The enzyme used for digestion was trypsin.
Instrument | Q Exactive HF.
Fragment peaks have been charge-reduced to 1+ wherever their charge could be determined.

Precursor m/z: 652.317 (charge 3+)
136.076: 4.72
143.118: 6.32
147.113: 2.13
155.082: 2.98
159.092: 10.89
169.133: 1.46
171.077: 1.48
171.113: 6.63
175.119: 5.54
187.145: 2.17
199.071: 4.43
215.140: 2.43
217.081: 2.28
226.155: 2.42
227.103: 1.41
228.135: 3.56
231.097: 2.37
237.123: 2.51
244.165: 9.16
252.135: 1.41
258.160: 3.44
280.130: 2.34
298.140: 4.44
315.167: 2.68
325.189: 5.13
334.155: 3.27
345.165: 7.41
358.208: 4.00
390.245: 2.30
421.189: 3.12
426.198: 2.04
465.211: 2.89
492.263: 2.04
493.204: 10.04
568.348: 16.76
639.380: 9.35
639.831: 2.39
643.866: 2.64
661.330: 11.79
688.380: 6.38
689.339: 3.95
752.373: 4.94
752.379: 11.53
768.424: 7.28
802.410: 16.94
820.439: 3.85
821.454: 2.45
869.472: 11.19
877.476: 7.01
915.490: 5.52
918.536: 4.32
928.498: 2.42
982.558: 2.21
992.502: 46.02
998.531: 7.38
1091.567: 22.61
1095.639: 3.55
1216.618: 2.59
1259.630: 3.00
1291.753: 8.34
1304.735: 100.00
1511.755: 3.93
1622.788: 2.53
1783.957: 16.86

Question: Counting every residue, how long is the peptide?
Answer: 17 amino acid residues.

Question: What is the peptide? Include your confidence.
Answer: ESVQSFWVN[Deamidated]GSTEISKR
Assignment confidence: 99%

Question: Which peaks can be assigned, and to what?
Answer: 159.092 immonium W, 175.119 y_1, 199.071 b_2-H2O, 217.081 b_2, 298.140 b_3-H2O, 315.167 int. SVQ, 358.208 y_6-H2O²⁺, 390.245 y_3, 421.189 int. SFW, 426.198 b_4-H2O, 877.476 y_8, 992.502 y_9, 1091.567 y_10, 1259.630 y_11-H2O, 1511.755 y_13, 1622.788 y_14-NH3

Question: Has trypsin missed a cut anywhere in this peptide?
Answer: The peptide has 1, after K16.

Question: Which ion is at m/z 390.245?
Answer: The identity of the m/z 390.245 peak is y_3: the last 3 residues (SKR), charge 1+.

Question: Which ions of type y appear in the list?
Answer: y1, y3, y8, y9, y10 and y13.